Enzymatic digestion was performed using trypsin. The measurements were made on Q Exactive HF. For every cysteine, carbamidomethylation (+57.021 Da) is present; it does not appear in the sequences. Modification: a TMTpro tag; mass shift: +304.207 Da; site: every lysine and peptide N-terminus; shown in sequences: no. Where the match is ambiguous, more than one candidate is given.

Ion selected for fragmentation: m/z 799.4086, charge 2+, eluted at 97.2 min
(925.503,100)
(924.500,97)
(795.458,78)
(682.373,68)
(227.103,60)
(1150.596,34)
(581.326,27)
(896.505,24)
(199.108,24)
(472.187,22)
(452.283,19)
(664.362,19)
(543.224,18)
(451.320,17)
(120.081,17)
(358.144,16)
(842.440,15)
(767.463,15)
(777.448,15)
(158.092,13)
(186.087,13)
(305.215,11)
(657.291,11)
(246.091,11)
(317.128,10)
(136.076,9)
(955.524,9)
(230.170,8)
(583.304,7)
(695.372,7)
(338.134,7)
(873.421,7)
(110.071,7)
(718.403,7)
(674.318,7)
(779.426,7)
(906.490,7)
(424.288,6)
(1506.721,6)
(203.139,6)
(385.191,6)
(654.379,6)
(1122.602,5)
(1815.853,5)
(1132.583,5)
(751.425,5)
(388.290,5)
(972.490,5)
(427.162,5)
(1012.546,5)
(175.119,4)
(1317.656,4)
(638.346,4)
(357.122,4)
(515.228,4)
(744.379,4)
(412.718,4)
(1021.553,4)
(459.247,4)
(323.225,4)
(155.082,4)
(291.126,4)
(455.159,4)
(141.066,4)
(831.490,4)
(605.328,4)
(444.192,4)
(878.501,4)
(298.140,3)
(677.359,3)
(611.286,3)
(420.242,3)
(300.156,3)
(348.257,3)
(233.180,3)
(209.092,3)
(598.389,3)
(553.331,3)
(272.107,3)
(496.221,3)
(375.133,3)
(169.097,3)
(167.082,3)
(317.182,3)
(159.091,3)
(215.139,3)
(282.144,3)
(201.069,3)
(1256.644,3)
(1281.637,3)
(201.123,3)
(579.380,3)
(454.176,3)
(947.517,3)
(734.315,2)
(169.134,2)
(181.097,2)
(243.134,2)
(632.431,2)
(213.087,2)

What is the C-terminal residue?
Leucine or isoleucine, L/I.

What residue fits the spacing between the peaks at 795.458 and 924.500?
The gap is 129.042, which matches glutamate (E), residue mass 129.043.

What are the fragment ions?
* 203.139 = y2
* 317.182 = y3
* 674.318 = y6
* 452.283 = b1
* 581.326 = b2
* 682.373 = b3
* 795.458 = b4
* 924.500 = b5
* 1021.553 = b6
* 1150.596 = b7
* 1281.637 = b8
* 300.156 = y3-NH3
* 657.291 = y6-NH3
* 664.362 = b3-H2O
* 777.448 = b4-H2O
* 906.490 = b5-H2O
* 1132.583 = b7-H2O
* 424.288 = a1
* 553.331 = a2
* 654.379 = a3
* 767.463 = a4
* 896.505 = a5
* 1122.602 = a7
* 158.092 = internal NA-CO
* 186.087 = internal NA
* 199.108 = internal EP-CO
* 209.092 = internal EP-H2O
* 215.139 = internal TL
* 227.103 = internal EP
* 243.134 = internal LE
* 246.091 = internal MN
* 317.128 = internal MNA
* 357.122 = internal EMN-H2O
* 358.144 = internal PEM
* 375.133 = internal EMN
* 472.187 = internal PEMN
* 543.224 = internal PEMNA
* 120.081 = imm F
* 305.215 = cleaved tag
* 925.503 = b5 iso1

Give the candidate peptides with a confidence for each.
1) FETLEPEMNAL (confidence 0.99)

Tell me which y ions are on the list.
y2, y3 and y6.

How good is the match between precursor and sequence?
The theoretical m/z is 799.4088, which gives an error of -0.2 ppm.

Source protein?
Spectrin beta chain, non-erythrocytic 2 (Sptbn2, Q9QWN8), residues 894 to 904.